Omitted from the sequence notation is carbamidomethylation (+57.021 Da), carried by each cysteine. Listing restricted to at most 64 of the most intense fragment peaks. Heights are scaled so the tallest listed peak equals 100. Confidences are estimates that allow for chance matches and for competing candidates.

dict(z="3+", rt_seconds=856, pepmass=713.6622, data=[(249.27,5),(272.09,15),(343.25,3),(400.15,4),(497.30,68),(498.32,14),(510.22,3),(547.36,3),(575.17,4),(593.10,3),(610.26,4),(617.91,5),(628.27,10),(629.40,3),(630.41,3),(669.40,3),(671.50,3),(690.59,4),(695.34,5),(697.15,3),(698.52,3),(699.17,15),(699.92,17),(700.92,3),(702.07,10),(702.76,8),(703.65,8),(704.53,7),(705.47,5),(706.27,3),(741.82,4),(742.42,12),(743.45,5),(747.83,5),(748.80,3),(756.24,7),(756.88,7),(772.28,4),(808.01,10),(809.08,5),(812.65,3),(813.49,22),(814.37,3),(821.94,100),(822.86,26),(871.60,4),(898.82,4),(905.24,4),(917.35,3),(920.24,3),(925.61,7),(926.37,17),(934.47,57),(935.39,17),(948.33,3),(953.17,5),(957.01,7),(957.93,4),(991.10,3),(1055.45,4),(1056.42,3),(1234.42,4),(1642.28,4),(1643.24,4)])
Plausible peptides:
  AYYVSAHGAAENYNMPGAPR (confident, 99%)
Formula: C94H135N27O29S
Theoretical neutral mass: 2137.9640 Da
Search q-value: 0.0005
Neutral mass: 2137.965 Da
Ion assignments: 272.09 y2 +PR, 343.25 y3 +A, 400.15 y4 +G, 628.27 y6 +MP, 742.42 y7 +N, 510.22 y9^2 +NY, 871.60 y17^2, 953.17 y18^2 +Y, 1234.42 b12, 617.91 b12^2, 699.17 b13^2 +Y, 898.82 b17^2, 934.47 b18^2 +A, 926.37 b18-NH3^2, 497.30 y5 or b4, 821.94 y16^2 or b15^2, 629.40 y6 13C, 743.45 y7 13C

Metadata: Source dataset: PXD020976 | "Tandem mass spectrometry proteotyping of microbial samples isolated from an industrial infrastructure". The digest was prepared with trypsin. The data come from LTQ Orbitrap. Expect fragment mass errors of up to 0.5 m/z.